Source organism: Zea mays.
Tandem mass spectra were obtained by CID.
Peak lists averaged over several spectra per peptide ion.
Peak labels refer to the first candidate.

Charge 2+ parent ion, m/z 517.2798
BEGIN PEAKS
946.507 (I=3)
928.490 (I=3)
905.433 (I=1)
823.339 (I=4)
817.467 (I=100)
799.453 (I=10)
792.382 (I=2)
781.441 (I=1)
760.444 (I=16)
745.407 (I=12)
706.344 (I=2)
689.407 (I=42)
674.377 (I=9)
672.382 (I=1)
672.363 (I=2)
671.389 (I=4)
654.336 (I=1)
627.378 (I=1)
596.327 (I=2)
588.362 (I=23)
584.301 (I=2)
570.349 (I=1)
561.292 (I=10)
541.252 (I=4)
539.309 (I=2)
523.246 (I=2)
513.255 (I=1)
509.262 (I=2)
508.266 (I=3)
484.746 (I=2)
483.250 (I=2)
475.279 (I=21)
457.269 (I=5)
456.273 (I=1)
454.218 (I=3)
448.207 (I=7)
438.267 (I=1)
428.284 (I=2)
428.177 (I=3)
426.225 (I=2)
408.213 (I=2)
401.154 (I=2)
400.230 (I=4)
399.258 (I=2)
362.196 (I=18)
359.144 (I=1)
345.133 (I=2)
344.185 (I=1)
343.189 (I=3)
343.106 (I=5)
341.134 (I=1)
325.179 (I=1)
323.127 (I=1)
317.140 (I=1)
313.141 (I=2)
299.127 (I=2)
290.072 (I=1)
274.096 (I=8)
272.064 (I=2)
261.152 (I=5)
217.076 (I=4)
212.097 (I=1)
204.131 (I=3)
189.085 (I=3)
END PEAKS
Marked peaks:
* 204.13 = y_2
* 261.15 = y_3
* 362.20 = y_4
* 475.28 = y_5
* 588.36 = y_6
* 689.41 = y_7
* 760.44 = y_8
* 817.47 = y_9
* 946.51 = y_10
* 217.08 = b_2
* 274.10 = b_3
* 345.13 = b_4
* 344.19 = y_4-H2O
* 457.27 = y_5-H2O
* 570.35 = y_6-H2O
* 671.39 = y_7-H2O
* 672.38 = y_7-NH3
* 799.45 = y_9-H2O
* 400.23 = y_9-H2O(2+)
* 928.49 = y_10-H2O
* 428.18 = b_5-H2O
* 541.25 = b_6-H2O
* 654.34 = b_7-H2O
* 189.09 = a_2
* 317.14 = a_4
* 508.27 = prec-H2O(2+)
* 343.19 = int GATL
* 359.14 = int EGAT
* 399.26 = int ATLL
Putative peptide: SEGATLLTGGK
How sure: 0.99
Mods: none
Elemental formula: C43H76N12O17
Calculated mass: 1032.5451 Da
Residues the ladder does not order: G10-K11